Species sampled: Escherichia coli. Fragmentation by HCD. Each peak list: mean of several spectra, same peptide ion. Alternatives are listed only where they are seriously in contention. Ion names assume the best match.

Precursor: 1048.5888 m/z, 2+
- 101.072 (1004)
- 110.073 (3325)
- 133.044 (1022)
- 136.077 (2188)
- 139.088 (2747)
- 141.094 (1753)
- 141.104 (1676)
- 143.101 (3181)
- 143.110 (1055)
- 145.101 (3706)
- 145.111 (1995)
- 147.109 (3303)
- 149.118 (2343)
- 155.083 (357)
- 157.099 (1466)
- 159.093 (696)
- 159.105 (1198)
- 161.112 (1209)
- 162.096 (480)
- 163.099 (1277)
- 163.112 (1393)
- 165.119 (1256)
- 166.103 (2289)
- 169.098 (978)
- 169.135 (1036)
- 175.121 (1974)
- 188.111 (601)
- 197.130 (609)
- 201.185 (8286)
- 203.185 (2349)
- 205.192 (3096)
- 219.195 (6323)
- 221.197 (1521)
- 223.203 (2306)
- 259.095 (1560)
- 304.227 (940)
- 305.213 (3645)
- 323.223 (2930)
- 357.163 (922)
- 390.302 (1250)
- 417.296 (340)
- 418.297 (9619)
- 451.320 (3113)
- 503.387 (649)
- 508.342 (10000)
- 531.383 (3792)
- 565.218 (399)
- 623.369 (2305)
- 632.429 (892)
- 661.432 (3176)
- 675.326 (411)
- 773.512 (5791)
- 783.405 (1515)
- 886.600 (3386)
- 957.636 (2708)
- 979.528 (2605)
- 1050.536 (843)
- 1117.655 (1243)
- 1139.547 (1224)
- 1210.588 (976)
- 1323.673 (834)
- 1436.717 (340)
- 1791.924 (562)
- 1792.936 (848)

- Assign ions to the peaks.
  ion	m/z
y1	451.32
y2	508.34
y3	623.37
y4	783.41
y6	979.53
y7	1139.55
y8	1210.59
y9	1323.67
b1	418.30
b2	531.38
b4	773.51
b5	886.60
b6	957.64
b7	1117.66
a1	390.30
a2	503.39
a3	632.43
internal C(cam)PV	357.16
imm(C(cam))	133.04
cleaved tag	305.21

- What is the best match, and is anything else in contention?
  (itraq8)-LLEIIAC(cam)PVC(cam)N(deam)GK(itraq8) - almost certain, 99%

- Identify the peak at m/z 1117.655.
  That's b7 at m/z 1117.655, in other words the first 7 residues (LLEIIAC), charge 1+.

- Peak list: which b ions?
  b1, b2, b4, b5, b6 and b7.